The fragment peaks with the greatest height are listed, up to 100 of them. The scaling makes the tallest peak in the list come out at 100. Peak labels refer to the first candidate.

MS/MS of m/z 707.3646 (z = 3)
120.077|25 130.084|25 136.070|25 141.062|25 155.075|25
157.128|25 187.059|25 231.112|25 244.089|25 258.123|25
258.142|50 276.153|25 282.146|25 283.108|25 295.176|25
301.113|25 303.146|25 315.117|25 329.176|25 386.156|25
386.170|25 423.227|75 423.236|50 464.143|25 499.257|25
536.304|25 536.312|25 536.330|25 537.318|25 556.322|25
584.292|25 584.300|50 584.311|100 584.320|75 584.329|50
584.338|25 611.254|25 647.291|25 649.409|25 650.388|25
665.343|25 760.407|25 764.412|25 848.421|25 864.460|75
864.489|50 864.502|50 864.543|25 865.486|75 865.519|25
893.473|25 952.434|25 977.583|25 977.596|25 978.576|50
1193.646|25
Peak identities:
276.15 → y2
423.23 → y3
536.31 → y4
864.49 → y7
977.58 → y8
1193.65 → y10
386.17 → b4
499.26 → b5
Proposed peptide: GEQAIENGQSEISQILFEK
Confidence: probable
Modified residues: none
Calculated mass: 2119.0433 Da
Precursor mass error: +13.5 ppm
Backbone bonds with an ion: 8 of 18
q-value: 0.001
Protein match: Photosystem I assembly protein Ycf3 (ycf3, O20031)
Organism: Chlamydomonas reinhardtii
Order not shown by the fragments: G1-A4, E6-Q9, S10-E11, S13-I15, E18-K19

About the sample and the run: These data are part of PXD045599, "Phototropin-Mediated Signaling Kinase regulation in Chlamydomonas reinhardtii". The sample was sourced from Chlamydomonas reinhardtii. enzyme=trypsin. The experiment used TripleTOF 5600 as its mass spectrometer.